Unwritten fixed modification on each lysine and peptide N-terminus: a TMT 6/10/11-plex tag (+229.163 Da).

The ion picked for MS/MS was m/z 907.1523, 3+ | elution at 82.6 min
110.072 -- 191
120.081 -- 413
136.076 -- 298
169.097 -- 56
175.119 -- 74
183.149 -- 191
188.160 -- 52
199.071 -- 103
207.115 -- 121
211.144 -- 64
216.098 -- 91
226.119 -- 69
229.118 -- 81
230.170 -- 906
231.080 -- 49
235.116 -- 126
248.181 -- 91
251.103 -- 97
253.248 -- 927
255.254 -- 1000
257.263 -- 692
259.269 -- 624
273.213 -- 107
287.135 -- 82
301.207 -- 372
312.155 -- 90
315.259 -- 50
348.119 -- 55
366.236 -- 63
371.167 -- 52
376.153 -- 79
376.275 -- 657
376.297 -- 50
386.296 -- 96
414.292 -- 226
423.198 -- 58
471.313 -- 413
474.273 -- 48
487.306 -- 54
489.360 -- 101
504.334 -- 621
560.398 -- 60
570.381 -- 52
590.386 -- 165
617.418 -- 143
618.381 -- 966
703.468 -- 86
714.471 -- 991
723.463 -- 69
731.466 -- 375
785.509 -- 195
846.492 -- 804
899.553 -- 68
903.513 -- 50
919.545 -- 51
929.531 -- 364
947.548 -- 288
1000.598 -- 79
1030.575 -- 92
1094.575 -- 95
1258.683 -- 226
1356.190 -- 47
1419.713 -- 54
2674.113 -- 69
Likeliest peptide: AIGFIDTMIDYSYTNAPIQK
ID confidence: 0.99
PTMs: only the fixed ones
Theoretical neutral mass: 2718.4344 Da
Precursor error: +0.2 ppm
Matched intensity: 63%
Bond coverage: 14 of 19
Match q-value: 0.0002
Residues whose order the peaks leave open: M8-Y13
Fragment assignments: 120.081 (imm. F), 136.076 (imm. Y), 169.097 (AP internal), 183.149 (PI-CO internal), 211.144 (PI internal), 216.098 (TN internal), 229.118 (ID internal), 230.170 (intact tag), 251.103 (YS internal), 273.213 (a(1)), 287.135 (TNA internal), 301.207 (b(1)), 376.275 (y(1)), 386.296 (a(2)), 414.292 (b(2)), 471.313 (b(3)), 487.306 (y(2)-NH3), 504.334 (y(2)), 590.386 (a(4)), 617.418 (y(3)), 618.381 (b(4)), 703.468 (a(5)), 714.471 (y(4)), 731.466 (b(5)), 785.509 (y(5)), 846.492 (b(6)), 899.553 (y(6)), 919.545 (a(7)), 929.531 (b(7)-H2O), 947.548 (b(7)), 1000.598 (y(7))

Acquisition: The sample was sourced from Lathyrus oleraceus subsp. oleraceus. Recorded for this sample: material: seed protein isolate. Proteins were subjected to digestion with trypsin. Instrument = Q Exactive.